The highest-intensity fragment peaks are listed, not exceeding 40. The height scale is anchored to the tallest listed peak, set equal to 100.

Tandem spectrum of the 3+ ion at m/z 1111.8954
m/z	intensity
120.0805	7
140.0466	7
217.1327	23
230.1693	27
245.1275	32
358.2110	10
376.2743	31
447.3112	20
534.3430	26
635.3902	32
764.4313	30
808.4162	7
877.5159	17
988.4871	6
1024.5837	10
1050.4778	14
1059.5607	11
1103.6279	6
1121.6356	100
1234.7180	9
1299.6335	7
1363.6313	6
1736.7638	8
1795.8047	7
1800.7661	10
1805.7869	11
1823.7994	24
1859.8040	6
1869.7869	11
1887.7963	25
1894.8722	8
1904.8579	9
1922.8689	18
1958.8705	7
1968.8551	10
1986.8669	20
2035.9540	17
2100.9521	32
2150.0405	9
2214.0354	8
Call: (+229.16)-ETNREEVM(+15.99)EYC(+57.02)NSVLIPFIETSAK(+229.16) - 99%
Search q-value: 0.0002
Order not fixed by the main ion series: E1-E6, V7-E9, Y10-N12
Assigned peaks:
120.0805	7	imm. F
140.0466	7	?
217.1327	23	internal PF-CO
230.1693	27	whole tag
245.1275	32	internal PF
358.2110	10	internal IPF
376.2743	31	y1
447.3112	20	y2
534.3430	26	y3
635.3902	32	y4
764.4313	30	y5
808.4162	7	?
877.5159	17	y6
988.4871	6	b6
1024.5837	10	y7
1050.4778	14	b15++
1059.5607	11	?
1103.6279	6	y8-H2O
1121.6356	100	y8
1234.7180	9	y9
1299.6335	7	b9-CH4SO
1363.6313	6	b9
1736.7638	8	b12-CH4SO
1795.8047	7	?
1800.7661	10	b12
1805.7869	11	?
1823.7994	24	b13-CH4SO
1859.8040	6	a13
1869.7869	11	b13-H2O
1887.7963	25	b13
1894.8722	8	?
1904.8579	9	?
1922.8689	18	b14-CH4SO
1958.8705	7	a14
1968.8551	10	b14-H2O
1986.8669	20	b14
2035.9540	17	b15-CH4SO
2100.9521	32	?
2150.0405	9	?
2214.0354	8	?

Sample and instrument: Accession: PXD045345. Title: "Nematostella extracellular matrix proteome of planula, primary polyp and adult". This sample is of Nematostella vectensis origin. Experimental condition: material: decellularized mesoglea (extracellular matrix). Proteolytic enzyme: trypsin. Instrument = Q Exactive.